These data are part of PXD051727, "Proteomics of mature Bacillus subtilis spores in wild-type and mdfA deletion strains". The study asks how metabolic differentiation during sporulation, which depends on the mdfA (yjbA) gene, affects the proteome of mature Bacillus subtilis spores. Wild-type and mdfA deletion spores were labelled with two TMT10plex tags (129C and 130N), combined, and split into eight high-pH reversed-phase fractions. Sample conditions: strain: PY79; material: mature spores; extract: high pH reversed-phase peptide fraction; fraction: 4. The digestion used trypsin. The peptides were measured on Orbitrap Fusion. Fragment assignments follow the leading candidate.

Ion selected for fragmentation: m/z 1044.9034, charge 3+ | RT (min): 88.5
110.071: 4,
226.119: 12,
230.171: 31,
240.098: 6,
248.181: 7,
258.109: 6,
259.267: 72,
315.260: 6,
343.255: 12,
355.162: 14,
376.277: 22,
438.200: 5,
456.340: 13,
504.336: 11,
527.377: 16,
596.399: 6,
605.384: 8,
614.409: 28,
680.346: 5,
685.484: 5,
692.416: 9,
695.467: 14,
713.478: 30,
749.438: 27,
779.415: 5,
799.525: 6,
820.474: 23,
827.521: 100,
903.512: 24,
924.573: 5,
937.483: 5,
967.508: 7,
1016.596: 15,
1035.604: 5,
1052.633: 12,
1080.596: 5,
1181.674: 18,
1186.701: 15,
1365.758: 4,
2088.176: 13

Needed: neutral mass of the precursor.
3131.688 Da, the result of (m/z minus 1.00728) times 3.

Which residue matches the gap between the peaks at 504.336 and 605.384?
The two peaks differ by 101.048; this matches threonine (T), residue mass 101.048.

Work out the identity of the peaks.
| m/z | ion |
|---|---|
| 376.277 | y1 +K[TMT6plex] |
| 504.336 | y2 +Q |
| 605.384 | y3 +T |
| 692.416 | y4 +S |
| 749.438 | y5 +G |
| 820.474 | y6 +A |
| 967.508 | y7 +M[Oxidation] |
| 1080.596 | y8 +L |
| 343.255 | b1 +[TMT6plex]-I |
| 456.340 | b2 +I |
| 527.377 | b3 +A |
| 614.409 | b4 +S |
| 713.478 | b5 +V |
| 827.521 | b6 +N |
| 924.573 | b7 +P |
| 1052.633 | b8 +Q |
| 1181.674 | b9 +E |
| 903.512 | y7-64 |
| 1016.596 | y8-64 |
| 1186.701 | y10-64 |
| 596.399 | b4-18 |
| 695.467 | b5-18 |
| 1035.604 | b8-17 |
| 1365.758 | b11-18 |
| 315.260 | a1 |
| 685.484 | a5 |
| 799.525 | a6 |
| 226.119 | internal-PQ |
| 240.098 | internal-QE-18 |
| 258.109 | internal-QE |
| 355.162 | internal-PQE |
| 230.171 | tag ion |

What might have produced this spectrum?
{"[TMT6plex]-IIASVNPQETTEQELGLLM[Oxidation]AGSTQK[TMT6plex]": 0.99}

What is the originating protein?
Guanosine import ATP-binding protein NupO (nupO, O05253), residues 479 to 503.

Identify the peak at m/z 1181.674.
m/z 1181.674 is assigned as b9, that is, the first 9 residues (IIASVNPQE), charge 1+.